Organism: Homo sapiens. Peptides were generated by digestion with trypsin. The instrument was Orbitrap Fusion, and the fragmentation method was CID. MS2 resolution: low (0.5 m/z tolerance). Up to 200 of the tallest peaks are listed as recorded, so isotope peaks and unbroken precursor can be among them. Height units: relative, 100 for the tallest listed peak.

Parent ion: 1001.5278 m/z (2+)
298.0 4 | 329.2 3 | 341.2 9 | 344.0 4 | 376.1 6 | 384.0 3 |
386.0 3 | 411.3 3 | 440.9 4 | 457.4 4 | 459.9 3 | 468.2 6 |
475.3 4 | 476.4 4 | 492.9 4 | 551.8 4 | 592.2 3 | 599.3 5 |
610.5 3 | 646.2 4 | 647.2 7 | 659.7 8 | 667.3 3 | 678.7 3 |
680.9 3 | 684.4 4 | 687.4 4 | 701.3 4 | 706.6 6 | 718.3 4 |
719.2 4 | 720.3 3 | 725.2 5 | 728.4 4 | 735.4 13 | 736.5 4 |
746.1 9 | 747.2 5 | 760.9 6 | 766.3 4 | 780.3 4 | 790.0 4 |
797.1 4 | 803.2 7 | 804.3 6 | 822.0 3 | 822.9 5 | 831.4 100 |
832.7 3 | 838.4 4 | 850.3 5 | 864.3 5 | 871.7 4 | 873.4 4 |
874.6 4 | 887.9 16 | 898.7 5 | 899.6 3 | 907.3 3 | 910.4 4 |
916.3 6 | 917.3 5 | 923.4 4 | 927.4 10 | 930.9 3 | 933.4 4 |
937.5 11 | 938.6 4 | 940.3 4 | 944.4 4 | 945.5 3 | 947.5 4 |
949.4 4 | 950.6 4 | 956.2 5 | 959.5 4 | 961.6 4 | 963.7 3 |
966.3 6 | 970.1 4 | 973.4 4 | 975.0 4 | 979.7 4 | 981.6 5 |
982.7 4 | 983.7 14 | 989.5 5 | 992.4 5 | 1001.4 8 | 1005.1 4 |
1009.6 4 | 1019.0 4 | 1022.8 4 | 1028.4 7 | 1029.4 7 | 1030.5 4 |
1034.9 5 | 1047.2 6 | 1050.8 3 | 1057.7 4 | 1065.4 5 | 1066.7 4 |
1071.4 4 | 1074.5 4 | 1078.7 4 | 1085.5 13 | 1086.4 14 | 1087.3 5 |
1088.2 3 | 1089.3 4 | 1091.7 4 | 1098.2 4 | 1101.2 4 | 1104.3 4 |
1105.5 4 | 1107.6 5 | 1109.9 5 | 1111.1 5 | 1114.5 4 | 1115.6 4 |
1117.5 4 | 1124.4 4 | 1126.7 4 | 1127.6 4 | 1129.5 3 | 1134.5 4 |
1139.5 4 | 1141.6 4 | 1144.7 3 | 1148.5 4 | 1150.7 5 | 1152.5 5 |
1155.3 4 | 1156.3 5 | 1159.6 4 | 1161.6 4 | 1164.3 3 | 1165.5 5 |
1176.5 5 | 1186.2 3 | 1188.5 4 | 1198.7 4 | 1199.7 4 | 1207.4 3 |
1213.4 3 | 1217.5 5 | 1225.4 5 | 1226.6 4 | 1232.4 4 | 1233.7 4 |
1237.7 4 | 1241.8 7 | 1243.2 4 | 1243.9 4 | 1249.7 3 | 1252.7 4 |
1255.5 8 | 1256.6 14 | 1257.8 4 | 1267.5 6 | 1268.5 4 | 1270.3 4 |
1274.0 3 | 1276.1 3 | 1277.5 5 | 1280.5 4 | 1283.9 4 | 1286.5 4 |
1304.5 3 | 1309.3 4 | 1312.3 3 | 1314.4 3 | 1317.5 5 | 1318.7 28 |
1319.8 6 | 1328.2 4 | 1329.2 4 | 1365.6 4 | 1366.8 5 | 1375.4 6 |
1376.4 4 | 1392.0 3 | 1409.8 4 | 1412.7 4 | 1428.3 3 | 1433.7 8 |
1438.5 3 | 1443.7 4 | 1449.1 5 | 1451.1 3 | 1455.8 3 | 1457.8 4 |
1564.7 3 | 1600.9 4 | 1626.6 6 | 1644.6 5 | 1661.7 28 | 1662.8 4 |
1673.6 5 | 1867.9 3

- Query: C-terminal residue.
  K, lysine.

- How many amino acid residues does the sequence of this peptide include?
  16 residues long.

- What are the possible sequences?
  #1 NLIPMDPNGLSDPYVK(+229.16) (prob. 99%)

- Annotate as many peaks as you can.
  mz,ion
341.2,b3
457.4,y2-H2O
475.3,y2
659.7,y10++
667.3,b6-NH3
684.4,b6
735.4,y4
736.5,y4 13C
831.4,y13++
887.9,y14++
937.5,y6
938.6,y6 13C
1065.4,b10
1107.6,y8
1152.5,b11
1318.7,y10
1319.8,y10 13C
1661.7,y13
1662.8,y13 13C

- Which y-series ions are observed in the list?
  y2, y4, y6, y8, y10, y13 and y14.

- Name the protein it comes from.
  Protein kinase C alpha type (PRKCA, P17252), residues 182 to 197 (not unique: other genes encoding it, 1).

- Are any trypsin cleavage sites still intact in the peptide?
  No missed sites.

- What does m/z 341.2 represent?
  m/z 341.2 is b3: the first 3 residues (NLI), charge 1+.